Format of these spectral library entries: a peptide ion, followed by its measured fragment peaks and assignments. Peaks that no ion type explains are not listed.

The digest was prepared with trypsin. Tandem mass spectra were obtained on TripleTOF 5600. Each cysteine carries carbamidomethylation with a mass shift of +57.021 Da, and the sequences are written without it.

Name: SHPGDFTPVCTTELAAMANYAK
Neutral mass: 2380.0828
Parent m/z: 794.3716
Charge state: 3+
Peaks
    839.401;100 <y8>
    768.369;91 <y7>
    2381.100;65 <precursor>
    697.332;65 <y6>
    566.295;52 <y5>
    952.496;45 <y9>
    495.256;42 <y4>
    938.427;42 <b9>
    742.313;38 <b7>
    1613.725;29 <b15>
    842.874;26 <b16²⁺>
    715.301;22 <b13²⁺>
    724.309;21 <b7-H2O>
    381.212;20 <y3>
    1081.523;19 <y10>
    225.100;18 <b2>
    1542.674;18 <b14>
    1082.491;13 <b20²⁺>
    349.151;12 <internal ANY>
    788.708;12 <precursor-NH3³⁺>
    641.781;11 <b12-H2O²⁺>
    1098.470;10 <b10>
    218.150;10 <y2>
    908.405;10 <b17²⁺>
Reliability: almost certain